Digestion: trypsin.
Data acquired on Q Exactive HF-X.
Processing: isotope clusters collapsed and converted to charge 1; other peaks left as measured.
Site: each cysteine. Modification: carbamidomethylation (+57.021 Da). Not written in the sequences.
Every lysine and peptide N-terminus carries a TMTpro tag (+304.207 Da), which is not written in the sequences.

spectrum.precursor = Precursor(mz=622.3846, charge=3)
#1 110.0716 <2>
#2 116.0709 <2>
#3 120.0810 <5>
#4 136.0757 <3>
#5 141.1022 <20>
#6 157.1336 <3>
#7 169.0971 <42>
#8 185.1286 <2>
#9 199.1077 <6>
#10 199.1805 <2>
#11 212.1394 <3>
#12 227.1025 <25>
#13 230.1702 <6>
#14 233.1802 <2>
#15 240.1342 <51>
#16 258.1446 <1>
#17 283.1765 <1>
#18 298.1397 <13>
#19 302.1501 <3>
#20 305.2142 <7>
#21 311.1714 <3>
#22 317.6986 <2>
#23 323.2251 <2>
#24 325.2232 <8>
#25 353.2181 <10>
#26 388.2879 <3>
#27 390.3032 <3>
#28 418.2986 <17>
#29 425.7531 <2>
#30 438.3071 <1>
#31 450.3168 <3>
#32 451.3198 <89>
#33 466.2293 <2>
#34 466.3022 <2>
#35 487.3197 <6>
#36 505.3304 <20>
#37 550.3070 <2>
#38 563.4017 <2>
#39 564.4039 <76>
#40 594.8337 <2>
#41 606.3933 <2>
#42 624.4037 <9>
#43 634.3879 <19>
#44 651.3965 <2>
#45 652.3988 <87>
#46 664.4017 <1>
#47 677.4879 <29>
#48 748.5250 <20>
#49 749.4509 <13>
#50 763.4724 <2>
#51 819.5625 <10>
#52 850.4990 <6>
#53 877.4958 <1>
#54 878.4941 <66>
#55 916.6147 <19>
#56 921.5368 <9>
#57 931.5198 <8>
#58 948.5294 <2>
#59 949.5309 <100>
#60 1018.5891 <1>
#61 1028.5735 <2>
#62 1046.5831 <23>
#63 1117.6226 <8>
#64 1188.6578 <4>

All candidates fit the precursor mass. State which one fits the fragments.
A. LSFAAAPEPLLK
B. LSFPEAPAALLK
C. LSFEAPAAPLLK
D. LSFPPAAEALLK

Choice B, LSFPEAPAALLK.

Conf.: almost certain
Fragment matches: 451.3198 (y1), 564.4039 (y2), 677.4879 (y3), 748.5250 (y4), 819.5625 (y5), 916.6147 (y6), 418.2986 (b1), 505.3304 (b2), 652.3988 (b3), 749.4509 (b4), 878.4941 (b5), 949.5309 (b6), 1046.5831 (b7), 1117.6226 (b8), 1188.6578 (b9), 487.3197 (b2-H2O), 634.3879 (b3-H2O), 931.5198 (b6-H2O), 1028.5735 (b7-H2O), 390.3032 (a1), 624.4037 (a3), 850.4990 (a5), 921.5368 (a6), 1018.5891 (a7), 141.1022 (int. AP-CO), 157.1336 (int. AL-CO), 169.0971 (int. AP), 185.1286 (int. AL), 199.1077 (int. PE-CO), 227.1025 (int. PE), 240.1342 (int. APA), 298.1397 (int. PEA), 311.1714 (int. APAA), 353.2181 (int. PAAL), 466.2293 (int. PEAPA), 466.3022 (int. PAALL), 120.0810 (imm. F), 305.2142 (cleaved tag)